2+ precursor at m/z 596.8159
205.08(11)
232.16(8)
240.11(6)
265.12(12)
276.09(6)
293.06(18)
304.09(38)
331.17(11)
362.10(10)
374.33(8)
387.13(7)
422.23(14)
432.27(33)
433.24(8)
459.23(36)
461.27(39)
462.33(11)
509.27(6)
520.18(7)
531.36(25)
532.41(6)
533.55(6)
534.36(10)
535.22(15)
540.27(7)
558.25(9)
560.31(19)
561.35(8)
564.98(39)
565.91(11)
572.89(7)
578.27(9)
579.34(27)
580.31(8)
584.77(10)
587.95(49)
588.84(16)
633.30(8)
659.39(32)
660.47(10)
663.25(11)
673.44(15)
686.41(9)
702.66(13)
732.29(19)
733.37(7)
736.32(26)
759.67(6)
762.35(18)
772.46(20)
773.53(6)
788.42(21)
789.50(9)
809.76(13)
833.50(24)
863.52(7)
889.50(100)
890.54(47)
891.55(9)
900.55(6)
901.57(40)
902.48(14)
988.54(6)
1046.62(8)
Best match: M(ox)GVTDIVSVQK
ID confidence: near certain
Modifications: oxidation on M1
Elemental formula: C50H89N13O18S
Monoisotopic mass: 1191.6169 Da
Precursor error: +0.3 ppm
Bond coverage: 8 of 10
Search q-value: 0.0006
Protein match: Electron transfer protein (prdC, A0AAX3H034)
Residues: 339-349
Protein's organism: Clostridioides difficile
Measured neutral mass: 1191.617 Da
Interpreted peaks: 889.50 -> y8; 587.95 -> prec-H2O 2+; 890.54 -> y8 isotope; 461.27 -> y4; 304.09 -> b3; 788.42 -> y7; 560.31 -> y5; 732.29 -> b7; 673.44 -> y6; 205.08 -> b2; 462.33 -> y4 isotope; 789.50 -> y7 isotope; 633.30 -> b6; 561.35 -> y5 isotope; 374.33 -> y3; 1046.62 -> b10; 733.37 -> b7 isotope; 520.18 -> b5; 387.13 -> b4-H2O; 988.54 -> y9; 276.09 -> a3; 900.55 -> b9-H2O

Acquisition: The sample was obtained from Clostridioides difficile 050-P50-2011. Experimental condition: material: cells (cytoplasmic proteome); genotype: wild type; treatment: low iron; dose: 0.2 µM iron; time: exponential growth phase; medium: Clostridium difficile minimal medium (CDMM). Digested with trypsin. Instrument: LTQ Orbitrap Elite; fragmentation: CID. Fragments were measured at unit resolution, so match them within 0.5 m/z.